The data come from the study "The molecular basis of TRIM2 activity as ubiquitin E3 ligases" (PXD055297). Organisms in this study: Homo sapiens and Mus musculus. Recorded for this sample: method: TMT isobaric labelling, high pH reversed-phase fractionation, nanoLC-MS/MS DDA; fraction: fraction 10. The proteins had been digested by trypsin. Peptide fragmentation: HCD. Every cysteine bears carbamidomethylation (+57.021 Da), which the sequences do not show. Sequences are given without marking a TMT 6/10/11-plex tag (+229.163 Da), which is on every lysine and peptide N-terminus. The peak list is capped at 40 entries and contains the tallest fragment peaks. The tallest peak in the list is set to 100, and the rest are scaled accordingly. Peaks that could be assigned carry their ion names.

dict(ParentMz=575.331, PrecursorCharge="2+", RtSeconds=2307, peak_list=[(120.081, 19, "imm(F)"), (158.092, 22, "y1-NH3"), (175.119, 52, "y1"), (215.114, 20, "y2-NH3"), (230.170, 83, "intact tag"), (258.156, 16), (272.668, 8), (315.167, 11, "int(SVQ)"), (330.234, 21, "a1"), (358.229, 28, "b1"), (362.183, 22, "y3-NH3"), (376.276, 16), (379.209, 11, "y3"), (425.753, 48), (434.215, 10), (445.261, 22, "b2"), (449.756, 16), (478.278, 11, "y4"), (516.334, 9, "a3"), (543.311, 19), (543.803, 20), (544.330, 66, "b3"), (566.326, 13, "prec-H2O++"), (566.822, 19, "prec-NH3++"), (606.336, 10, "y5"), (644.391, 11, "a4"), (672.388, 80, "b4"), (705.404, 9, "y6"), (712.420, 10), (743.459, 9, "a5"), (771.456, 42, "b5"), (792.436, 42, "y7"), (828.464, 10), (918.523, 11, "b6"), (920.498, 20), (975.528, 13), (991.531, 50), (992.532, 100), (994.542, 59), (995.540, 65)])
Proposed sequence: QSVQVFGR
Probability: 99%
PTMs: only the fixed ones | Chemical formula: C48[13C]4H85N14[15N]O14 | Calculated mass: 1148.6505 Da | Matched intensity: 57% | Cleavages seen: 7 of 7 | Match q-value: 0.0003